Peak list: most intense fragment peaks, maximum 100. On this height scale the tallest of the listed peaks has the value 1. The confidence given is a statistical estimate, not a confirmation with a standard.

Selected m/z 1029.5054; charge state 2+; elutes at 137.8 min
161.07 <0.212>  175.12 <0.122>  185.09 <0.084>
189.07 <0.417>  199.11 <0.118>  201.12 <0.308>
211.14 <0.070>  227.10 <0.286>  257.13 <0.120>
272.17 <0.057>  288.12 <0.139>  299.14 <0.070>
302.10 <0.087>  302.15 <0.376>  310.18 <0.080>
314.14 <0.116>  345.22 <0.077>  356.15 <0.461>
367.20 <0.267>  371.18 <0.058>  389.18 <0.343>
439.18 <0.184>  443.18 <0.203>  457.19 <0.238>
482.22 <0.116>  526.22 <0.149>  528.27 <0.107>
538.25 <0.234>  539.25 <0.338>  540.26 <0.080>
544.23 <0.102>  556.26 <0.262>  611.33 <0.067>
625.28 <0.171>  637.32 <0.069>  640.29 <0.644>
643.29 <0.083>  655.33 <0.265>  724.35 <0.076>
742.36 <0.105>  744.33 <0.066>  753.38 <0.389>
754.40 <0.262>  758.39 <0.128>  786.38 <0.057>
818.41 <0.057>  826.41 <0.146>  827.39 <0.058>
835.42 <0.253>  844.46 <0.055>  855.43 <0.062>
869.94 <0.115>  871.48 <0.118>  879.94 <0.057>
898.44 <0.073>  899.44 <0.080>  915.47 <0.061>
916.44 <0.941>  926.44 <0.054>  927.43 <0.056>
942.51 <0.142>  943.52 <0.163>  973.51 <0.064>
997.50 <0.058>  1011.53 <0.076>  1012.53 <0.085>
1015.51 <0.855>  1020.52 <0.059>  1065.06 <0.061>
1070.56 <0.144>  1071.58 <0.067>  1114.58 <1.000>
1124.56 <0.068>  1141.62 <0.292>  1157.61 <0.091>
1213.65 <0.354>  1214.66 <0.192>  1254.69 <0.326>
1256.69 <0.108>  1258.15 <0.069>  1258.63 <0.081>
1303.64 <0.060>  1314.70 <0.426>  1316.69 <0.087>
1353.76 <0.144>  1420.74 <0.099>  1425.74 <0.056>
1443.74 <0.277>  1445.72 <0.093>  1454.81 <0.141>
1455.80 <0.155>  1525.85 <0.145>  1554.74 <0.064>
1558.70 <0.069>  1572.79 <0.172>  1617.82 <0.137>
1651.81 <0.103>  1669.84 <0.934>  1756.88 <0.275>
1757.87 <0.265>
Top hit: GMISPEETVVVYITGN[Deamidated]GYK
P(correct): 0.99
Runners-up: none
Elemental formula: C92H144N20O31S | Monoisotopic mass: 2057.0027 Da | Precursor mass error: -3.1 ppm | Intensity explained: 64% | Backbone bonds with an ion: 16 of 18 | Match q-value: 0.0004 | Taxon: Aquifex aeolicus | Residues whose order the peaks leave open: G1-M2, Y18-K19
Matched peaks:
161.07	a2
185.09	internal SP
189.07	b2
199.11	internal PE-CO
201.12	internal IS
227.10	internal PE
302.15	b3
310.18	y2
314.14	internal SPE
356.15	internal PEE
367.20	y3
371.18	b4-H2O
389.18	b4
443.18	internal SPEE
457.19	internal PEET
482.22	y4
539.25	y5
556.26	internal PEETV
640.29	y6
655.33	internal PEETVV
744.33	b7
753.38	y7
826.41	y15-H2O++
835.42	y15++
869.94	y16-H2O++
916.44	y8
926.44	b9-H2O
927.43	b9-H2O M+1
997.50	y9-H2O
1015.51	y9
1114.58	y10
1124.56	b11-H2O
1213.65	y11
1314.70	y12
1425.74	y13-H2O
1443.74	y13
1572.79	y14
1651.81	y15-H2O
1669.84	y15
1756.88	y16

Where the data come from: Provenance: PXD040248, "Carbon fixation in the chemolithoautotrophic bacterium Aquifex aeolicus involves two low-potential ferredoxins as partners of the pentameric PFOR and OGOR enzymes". The sample under study is from Aquifex aeolicus. Sample conditions: strain: VF5; material: cells; medium: SME mineral medium with thiosulfate under H2/CO2; time: late exponential phase; extract: total protein extract (5% SDS), S-Trap digestion. Proteolysis was carried out with trypsin. Spectra from Q Exactive, fragmentation method HCD.